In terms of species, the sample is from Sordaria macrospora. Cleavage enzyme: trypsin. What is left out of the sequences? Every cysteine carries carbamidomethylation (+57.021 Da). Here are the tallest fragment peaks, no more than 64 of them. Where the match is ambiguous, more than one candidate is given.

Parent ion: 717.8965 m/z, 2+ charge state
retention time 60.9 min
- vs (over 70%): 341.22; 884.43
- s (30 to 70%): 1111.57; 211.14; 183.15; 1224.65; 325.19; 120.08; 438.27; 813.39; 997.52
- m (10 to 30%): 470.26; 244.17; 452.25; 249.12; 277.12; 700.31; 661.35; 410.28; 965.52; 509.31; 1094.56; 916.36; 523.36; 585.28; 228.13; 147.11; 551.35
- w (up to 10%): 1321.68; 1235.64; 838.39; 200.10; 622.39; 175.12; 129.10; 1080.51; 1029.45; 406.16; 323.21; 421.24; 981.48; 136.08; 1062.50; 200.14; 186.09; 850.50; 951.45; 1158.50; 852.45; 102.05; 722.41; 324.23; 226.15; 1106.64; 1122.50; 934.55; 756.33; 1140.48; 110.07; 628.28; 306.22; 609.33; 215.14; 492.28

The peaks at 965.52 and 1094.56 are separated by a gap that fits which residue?
The step is 129.04; glutamate (E) has residue mass 129.04 and matches it.

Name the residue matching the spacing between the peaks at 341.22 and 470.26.
Between the peaks lies a gap of 129.04, matching glutamate (E), for which the residue mass is 129.04.

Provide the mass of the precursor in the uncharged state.
1433.778 Da, which is the difference m/z − 1.00728 multiplied by 2.

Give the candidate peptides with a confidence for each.
IPLNIALDDEPPK - almost certain

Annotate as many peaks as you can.
y1 147.11
y2 244.17
y3 341.22
y4 470.26
y5 585.28
y6 700.31
y7 813.39
y8 884.43
y9 997.52
y10 1111.57
y11 1224.65
y12 1321.68
y12 2+ 661.35
b2 211.14
b3 324.23
b4 438.27
b5 551.35
b6 622.39
b8 850.50
b9 965.52
b10 1094.56
y1-H2O 129.10
y2-H2O 226.15
y3-H2O 323.21
y4-H2O 452.25
b3-H2O 306.22
b4-NH3 421.24
a2 183.15
a4 410.28
a5 523.36
internal-LN-CO 200.14
internal-LN 228.13
internal-PLN 325.19
internal-PLNIA 509.31

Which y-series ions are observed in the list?
y1, y2, y3, y4, y5, y6, y7, y8, y9, y10, y11 and y12.

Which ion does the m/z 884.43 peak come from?
m/z 884.43 represents y8, namely the last 8 residues (ALDDEPPK), charge 1+.